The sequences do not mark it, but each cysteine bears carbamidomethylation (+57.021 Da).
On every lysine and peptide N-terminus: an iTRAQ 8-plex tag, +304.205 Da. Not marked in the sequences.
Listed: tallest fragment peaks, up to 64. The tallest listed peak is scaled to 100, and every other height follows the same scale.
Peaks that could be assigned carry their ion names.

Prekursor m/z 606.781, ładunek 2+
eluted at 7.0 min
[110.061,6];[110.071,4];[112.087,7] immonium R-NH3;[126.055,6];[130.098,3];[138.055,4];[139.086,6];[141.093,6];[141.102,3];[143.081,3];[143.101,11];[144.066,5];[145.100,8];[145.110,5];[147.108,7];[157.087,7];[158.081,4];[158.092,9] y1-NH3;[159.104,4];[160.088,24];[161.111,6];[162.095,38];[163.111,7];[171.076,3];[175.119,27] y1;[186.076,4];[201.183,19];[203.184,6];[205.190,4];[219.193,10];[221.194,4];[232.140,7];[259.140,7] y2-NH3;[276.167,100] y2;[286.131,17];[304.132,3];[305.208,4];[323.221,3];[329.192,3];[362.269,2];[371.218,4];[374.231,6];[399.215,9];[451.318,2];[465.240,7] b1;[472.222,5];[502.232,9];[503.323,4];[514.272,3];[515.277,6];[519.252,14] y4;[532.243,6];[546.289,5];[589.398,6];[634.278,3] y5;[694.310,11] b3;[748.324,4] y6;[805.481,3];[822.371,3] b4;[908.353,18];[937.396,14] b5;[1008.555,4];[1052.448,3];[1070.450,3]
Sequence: CNDQDTR 99%
Elemental formula: C39[13C]7H77N16[15N]O19S | Monoisotopic mass: 1211.5508 Da | Backbone bonds with an ion: 6 of 6 | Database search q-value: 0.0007 | From protein: Fibronectin (FN1, P02751) | Residues: 231-237 | Taxon: Homo sapiens | Stretches of unproven order: none

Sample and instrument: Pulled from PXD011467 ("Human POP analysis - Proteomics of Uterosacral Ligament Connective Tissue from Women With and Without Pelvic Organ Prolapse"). Sampled organism(s): Homo sapiens. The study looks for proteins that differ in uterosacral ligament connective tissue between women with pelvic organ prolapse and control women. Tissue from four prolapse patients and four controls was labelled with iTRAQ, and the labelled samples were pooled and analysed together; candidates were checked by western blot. Recorded for this sample: material: uterosacral ligament connective tissue. Digestion of the proteins employed trypsin. MS used: Q Exactive.